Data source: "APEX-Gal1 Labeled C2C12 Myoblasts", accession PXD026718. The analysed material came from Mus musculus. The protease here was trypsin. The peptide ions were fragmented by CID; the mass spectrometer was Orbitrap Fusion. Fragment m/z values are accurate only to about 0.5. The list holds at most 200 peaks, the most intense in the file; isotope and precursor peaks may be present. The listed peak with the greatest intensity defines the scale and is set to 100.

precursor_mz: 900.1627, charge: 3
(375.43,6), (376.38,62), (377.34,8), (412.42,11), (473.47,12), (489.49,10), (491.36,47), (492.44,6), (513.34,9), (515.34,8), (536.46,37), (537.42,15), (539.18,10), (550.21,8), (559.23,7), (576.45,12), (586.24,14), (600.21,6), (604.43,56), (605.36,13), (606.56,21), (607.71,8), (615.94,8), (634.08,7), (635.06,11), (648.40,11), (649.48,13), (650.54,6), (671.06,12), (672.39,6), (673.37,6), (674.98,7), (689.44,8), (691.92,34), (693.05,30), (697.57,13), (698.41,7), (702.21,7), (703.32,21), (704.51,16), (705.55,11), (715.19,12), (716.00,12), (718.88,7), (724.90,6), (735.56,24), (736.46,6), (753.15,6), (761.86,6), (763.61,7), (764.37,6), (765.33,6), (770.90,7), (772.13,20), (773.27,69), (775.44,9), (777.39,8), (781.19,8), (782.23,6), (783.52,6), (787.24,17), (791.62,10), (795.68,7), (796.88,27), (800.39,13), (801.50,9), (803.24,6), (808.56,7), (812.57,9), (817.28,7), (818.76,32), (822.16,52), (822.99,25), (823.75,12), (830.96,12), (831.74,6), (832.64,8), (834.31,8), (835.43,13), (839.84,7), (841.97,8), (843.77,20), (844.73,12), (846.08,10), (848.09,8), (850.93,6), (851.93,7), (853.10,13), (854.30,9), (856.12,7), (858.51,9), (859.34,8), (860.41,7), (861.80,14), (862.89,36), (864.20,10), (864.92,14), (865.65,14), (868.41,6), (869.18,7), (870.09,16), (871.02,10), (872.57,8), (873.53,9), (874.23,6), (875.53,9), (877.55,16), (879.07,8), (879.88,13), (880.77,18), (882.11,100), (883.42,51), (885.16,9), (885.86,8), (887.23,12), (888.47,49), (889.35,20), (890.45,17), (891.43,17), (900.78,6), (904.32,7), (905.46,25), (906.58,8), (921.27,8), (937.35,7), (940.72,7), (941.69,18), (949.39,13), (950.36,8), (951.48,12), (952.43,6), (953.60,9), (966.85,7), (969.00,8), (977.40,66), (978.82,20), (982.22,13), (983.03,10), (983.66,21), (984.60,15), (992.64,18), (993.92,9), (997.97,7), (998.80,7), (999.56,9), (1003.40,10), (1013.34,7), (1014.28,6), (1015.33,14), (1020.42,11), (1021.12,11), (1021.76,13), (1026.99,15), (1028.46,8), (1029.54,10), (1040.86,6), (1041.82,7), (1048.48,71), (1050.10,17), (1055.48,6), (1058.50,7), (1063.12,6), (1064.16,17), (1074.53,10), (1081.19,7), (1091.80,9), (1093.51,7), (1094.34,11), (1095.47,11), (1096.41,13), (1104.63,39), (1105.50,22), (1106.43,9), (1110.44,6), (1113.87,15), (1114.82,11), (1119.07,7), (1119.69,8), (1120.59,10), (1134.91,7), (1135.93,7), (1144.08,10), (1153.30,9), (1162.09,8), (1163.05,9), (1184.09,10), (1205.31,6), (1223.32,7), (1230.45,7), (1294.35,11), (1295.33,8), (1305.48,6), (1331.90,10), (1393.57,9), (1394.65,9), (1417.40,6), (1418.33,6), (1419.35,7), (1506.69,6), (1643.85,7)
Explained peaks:
- 376.38: y1 +K[TMT6plex]
- 491.36: y2 +D
- 604.43: y3 +L
- 818.76: y5 +DV
- 905.46: y6 +S
- 992.64: y17 2+
- 1050.10: y18 2+ +D
- 1144.08: y20 2+ +TS
- 412.42: b5
- 513.34: b6 +T
- 812.57: b9 +SDP
- 883.42: b10 +A
- 697.57: b15 2+
- 1048.48: b22 2+
- 1104.63: b23 2+ +L
- 703.32: y4 or y11 2+
- 888.47: b19-H2O 2+ or y6-NH3
- 377.34: y1 isotope
- 492.44: y2 isotope
- 605.36: y3 isotope
- 906.58: y6 isotope
Peptide: GVAALTSDPAVQAIVLDTASDVLDK[TMT6plex]
Match confidence: 99%
Modifications: a TMT 6/10/11-plex tag on K25
Error: +0.9 ppm
Intensity explained: 21%
Bonds covered: 12 of 24
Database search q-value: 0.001
Protein's organism: Mus musculus
Observed mass: 2697.466 Da
Stretches of unproven order: G1-L5, V11-V15, L16-A19, D21-V22